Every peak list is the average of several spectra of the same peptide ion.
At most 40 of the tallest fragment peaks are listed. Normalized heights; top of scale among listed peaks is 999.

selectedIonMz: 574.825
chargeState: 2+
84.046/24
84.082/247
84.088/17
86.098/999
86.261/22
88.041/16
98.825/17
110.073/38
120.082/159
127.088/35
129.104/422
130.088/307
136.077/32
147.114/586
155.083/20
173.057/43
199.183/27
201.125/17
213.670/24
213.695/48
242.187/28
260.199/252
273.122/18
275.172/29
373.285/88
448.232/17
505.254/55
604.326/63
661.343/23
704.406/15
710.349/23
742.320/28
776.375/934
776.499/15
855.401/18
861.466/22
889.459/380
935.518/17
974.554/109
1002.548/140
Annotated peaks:
imm(K-NH3) 84.082
imm(L/I) 86.098
imm(D) 88.041
y1-H2O 129.104
y1-NH3 130.088
imm(Y) 136.077
y1 147.114
internal GD 173.057
y2-H2O 242.187
y2 260.199
y3 373.285
b3 448.232
b4 505.254
b5 604.326
b6 661.343
b7 776.375
a8 861.466
b8 889.459
y9 935.518
a9 974.554
b9 1002.548
Peptide call: (+57.02)-RYAGVGDIIK
Match confidence: confident, 99%
Runners-up: n/a
Mods: carbamidomethylation on the N-terminus
Molecular formula: C51H85N15O15
Calculated mass: 1147.6350 Da
Bonds covered: 8 of 9
Source protein: Large ribosomal subunit protein uL14 (rplN, P0ADY3)
Location: 31-40
Order not fixed by the main ion series: Y2-A3

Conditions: Origin (species): Escherichia coli. Fragmentation technique: HCD.